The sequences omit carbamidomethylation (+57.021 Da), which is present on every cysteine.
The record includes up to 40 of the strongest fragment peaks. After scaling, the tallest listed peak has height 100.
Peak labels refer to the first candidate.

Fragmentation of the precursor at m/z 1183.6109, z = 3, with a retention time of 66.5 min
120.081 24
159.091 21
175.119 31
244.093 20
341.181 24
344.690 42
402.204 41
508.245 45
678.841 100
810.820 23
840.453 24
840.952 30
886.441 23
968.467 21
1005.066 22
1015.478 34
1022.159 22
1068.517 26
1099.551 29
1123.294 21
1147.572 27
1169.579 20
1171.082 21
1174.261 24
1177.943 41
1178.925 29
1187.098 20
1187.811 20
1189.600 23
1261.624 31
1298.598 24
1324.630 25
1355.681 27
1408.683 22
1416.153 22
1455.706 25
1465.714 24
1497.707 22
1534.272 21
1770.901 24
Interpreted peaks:
y1 175.119
y5^2 344.690
y6^2 402.204
y8 1015.478
y8^2 508.245
y11^2 678.841
b15^2 840.453
parent-17^3 1177.943
imm. W 159.091
b15^2 isotope 840.952
Rank 1: LTRLEVEESQPLVNAVWIDLVEPDDDERLR
Assignment confidence: low
Precursor neutral mass: 3547.811 Da

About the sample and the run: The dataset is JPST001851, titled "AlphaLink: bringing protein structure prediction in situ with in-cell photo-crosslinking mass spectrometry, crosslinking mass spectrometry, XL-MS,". The sample was prepared from Escherichia coli. Sample details: run type: fraction series; strain: K12; material: cells; treatment: photo-leucine labelling and in-cell UV crosslinking; dose: 0.75 mM photo-leucine; time: 22 h growth; medium: M9 minimal medium with 0.2% glucose; extract: membrane fraction, crosslinked peptides enriched by SCX and SEC; fraction: SCX18_SEC6. Protein cleavage by trypsin. Measurements were performed with Orbitrap Fusion Lumos as the instrument.